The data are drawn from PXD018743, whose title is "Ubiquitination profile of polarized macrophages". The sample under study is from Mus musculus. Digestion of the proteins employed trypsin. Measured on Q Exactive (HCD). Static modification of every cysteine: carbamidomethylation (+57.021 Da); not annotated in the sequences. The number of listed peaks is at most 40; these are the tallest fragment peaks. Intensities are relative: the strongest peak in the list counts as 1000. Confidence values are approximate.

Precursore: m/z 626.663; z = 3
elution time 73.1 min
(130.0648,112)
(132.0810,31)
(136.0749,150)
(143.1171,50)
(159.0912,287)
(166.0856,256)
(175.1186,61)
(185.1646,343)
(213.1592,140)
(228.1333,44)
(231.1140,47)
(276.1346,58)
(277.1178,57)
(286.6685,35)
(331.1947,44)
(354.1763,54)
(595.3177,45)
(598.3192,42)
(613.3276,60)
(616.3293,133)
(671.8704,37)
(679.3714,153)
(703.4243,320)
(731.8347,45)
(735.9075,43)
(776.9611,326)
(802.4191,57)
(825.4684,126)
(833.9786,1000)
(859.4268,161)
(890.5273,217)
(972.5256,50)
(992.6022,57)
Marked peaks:
- 159.0912: imm(W)
- 166.0856: y1
- 276.1346: y2-H2O
- 277.1178: y2-NH3
- 598.3192: b6-H2O
- 616.3293: b6
- 671.8704: b11 2+
- 679.3714: y10-H2O 2+
- 802.4191: b7
- 859.4268: b8
- 972.5256: b9
Proposed peptide: KSADTLWGIQK(gg)ELQF
Conf.: 90%
Explained intensity: 28%; Protein: L-lactate dehydrogenase A chain (Ldha, P06151); Position in protein: 318-332; Organism: Mus musculus; Measured neutral mass: 1876.967 Da